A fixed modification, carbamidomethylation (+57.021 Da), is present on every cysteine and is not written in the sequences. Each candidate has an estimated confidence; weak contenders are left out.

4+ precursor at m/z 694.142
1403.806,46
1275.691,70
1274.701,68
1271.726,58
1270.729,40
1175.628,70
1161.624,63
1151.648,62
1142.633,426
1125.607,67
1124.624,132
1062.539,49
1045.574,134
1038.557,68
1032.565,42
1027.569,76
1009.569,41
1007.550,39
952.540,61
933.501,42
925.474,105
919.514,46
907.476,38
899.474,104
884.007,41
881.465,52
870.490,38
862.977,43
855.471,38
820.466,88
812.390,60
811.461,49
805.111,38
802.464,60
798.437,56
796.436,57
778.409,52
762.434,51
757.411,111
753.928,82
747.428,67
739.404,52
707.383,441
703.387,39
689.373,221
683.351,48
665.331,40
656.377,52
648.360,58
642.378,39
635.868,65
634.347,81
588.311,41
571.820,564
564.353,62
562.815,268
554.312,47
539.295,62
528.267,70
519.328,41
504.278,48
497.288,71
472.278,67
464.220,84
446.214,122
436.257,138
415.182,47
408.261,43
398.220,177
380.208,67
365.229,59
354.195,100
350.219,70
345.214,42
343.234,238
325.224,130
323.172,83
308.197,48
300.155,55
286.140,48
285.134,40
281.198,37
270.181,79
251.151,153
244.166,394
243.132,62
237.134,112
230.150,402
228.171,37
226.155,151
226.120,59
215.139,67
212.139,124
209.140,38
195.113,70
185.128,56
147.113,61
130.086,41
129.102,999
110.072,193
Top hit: TKIEGLDIHFIHVKPPQLPAGHTPK (confidence 99%)
Modified residues: none
Theoretical neutral mass: 2772.5439 Da
Backbone bonds with an ion: 17 of 24
Protein's organism: Homo sapiens
Observed mass: 2772.539 Da
What each peak is:
147.113,y1
244.166,y2
345.214,y3
539.295,y5
707.383,y7
354.195,y7++
820.466,y8
1045.574,y10
1142.633,y11
571.820,y11++
1270.729,y12
635.868,y12++
753.928,y14++
884.007,y16++
952.540,y17++
1151.648,y21++
230.150,b2
343.234,b3
472.278,b4
642.378,b6
757.411,b7
870.490,b8
1007.550,b9
504.278,b9++
634.347,b11++
129.102,y1-H2O
130.086,y1-NH3
226.155,y2-H2O
689.373,y7-H2O
802.464,y8-H2O
1027.569,y10-H2O
1124.624,y11-H2O
1125.607,y11-NH3
562.815,y11-H2O++
212.139,b2-H2O
325.224,b3-H2O
739.404,b7-H2O
195.113,PP internal
209.140,HV-CO internal
215.139,IE-CO internal
226.120,PQ internal
228.171,VK internal
237.134,HV internal
243.132,IE internal
251.151,IH internal
285.134,HF internal
286.140,GLD internal
300.155,IEG internal
323.172,PPQ internal
350.219,IHV internal
365.229,HVK internal
398.220,IHF internal
415.182,EGLD internal
436.257,PPQL internal
497.288,FIHV internal
110.072,Imm-H
1271.726,y12 isotope

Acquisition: The sample is from Homo sapiens. Proteolysis was carried out with trypsin. Fragmentation = HCD.